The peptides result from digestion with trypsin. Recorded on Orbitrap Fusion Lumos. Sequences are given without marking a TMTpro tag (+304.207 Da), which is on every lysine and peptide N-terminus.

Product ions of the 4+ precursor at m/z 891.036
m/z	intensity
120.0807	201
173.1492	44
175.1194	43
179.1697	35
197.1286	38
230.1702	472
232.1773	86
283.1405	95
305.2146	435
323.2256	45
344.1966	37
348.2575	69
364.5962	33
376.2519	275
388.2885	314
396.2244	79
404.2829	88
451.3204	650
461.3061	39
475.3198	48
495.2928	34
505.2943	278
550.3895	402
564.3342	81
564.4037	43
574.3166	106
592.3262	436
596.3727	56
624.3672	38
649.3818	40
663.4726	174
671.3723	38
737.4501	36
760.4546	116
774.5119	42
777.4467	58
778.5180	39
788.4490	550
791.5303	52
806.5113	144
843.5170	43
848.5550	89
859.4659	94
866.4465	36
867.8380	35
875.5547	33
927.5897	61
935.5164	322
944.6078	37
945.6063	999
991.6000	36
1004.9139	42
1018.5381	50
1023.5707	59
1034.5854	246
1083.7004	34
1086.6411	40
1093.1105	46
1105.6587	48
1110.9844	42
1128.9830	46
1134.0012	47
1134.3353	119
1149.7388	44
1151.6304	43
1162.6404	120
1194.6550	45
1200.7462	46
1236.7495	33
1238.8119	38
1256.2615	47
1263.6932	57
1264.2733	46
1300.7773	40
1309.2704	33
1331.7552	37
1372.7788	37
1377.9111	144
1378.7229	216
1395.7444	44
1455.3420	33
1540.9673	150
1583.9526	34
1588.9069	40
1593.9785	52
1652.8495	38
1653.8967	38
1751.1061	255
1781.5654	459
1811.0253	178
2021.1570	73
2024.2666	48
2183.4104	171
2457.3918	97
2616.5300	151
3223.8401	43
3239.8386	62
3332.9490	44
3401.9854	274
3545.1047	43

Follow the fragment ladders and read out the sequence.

Precursor m/z 891.036, charge 4+, neutral mass 3560.115 Da.

The y series goes from the C-terminus, and its starting value is water plus a proton (19.018):
y1 451.3204: +432.3026 = K(+304.21)
y2 550.3895: +99.0691 = V
y3 663.4726: +113.0831 = L/I
y4 791.5303: +128.0577 = Q
y5 848.5550: +57.0247 = G
y6 945.6063: +97.0513 = P
y7 1377.9111: +432.3048 = K(+304.21)
y8 1540.9673: +163.0562 = Y
y10 1751.1061: +210.1388 = a gap that fits L/I + P (order open)
y11 2183.4104: +432.3043 = K(+304.21)
From the end of the y ladder to the whole peptide (MH+): 1377.71 = a gap, not read here

b ladder as read from the N-terminus, with a proton (1.007) as the base:
b1 376.2519: +375.2446 = A with the terminal +304.21
b2 505.2943: +129.0424 = E
b3 592.3262: +87.0319 = S
b5 788.4490: +196.1228 = a gap that fits P + V (order open)
b6 935.5164: +147.0674 = F
b7 1034.5854: +99.0690 = V
b8 1162.6404: +128.0550 = Q
b9 1263.6932: +101.0528 = T
b10 1378.7229: +115.0297 = D
b11 1811.0253: +432.3024 = K(+304.21)
b13 2021.1570: +210.1317 = a gap that fits L/I + P (order open)
b15 2616.5300: +595.3730 = a gap that fits K(+304.21) + Y (order open)

Sequence with mass gaps: AES(196.1228 Da)FVQTDK(210.1317 Da)YKPGQLVK. Each L may be isoleucine.

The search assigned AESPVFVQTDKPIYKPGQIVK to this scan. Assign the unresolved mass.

196.1228: PV, 196.121 by calculation
210.1317: PI, 210.137 by calculation
Its calculated mass is 3560.112 Da, and the precursor gives 3560.115.

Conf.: almost certain
Explained peaks: 451.32 y1, 550.39 y2, 663.47 y3, 791.53 y4, 848.56 y5, 945.61 y6, 1377.91 y7, 1540.97 y8, 1751.11 y10, 2183.41 y11, 1264.27 y14²⁺, 376.25 b1, 505.29 b2, 592.33 b3, 788.45 b5, 935.52 b6, 1034.59 b7, 1162.64 b8, 1263.69 b9, 1378.72 b10, 1811.03 b11, 2021.16 b13, 2616.53 b15, 774.51 y4-NH3, 1083.70 y11-NH3²⁺, 574.32 b3-H2O, 671.37 b4-H2O, 348.26 a1, 564.33 a3, 760.45 a5, 197.13 int. PV, 283.14 int. PGQ, 344.20 int. PVF, 396.22 int. PGQI, 495.29 int. PGQIV, 596.37 int. YK, 649.38 int. TDK, 777.45 int. QTDK, 806.51 int. KPIY, 120.08 imm. F, 305.21 cleaved tag